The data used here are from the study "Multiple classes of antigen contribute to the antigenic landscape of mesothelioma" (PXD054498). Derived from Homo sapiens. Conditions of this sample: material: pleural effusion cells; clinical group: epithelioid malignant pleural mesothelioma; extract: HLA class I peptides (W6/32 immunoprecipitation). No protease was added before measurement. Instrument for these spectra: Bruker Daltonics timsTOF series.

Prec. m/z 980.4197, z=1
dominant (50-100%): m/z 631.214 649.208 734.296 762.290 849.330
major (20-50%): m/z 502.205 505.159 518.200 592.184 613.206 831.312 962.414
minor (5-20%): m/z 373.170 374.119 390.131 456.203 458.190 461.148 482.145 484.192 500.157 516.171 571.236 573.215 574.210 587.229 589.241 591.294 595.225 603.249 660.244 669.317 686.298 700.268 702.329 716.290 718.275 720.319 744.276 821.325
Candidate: MEEDSGLSL, firm
PTMs: none
Elemental formula: C39H65N9O18S
Monoisotopic mass: 979.4168 Da
Precursor mass error: -4.5 ppm
Matched intensity: 64%
Bonds covered: 7 of 8
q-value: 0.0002
Protein: Vascular endothelial growth factor receptor 2 (KDR, P35968)
Observed mass: 979.412 Da
Peaks accounted for: 591.294 = y6, 720.319 = y7, 390.131 = b3, 505.159 = b4, 592.184 = b5, 649.208 = b6, 762.290 = b7, 849.330 = b8, 702.329 = y7-H2O, 631.214 = b6-H2O, 744.276 = b7-H2O, 831.312 = b8-H2O, 734.296 = a7, 821.325 = a8, 962.414 = precursor-H2O, 373.170 = internal-DSGL, 374.119 = internal-EED, 461.148 = internal-EEDS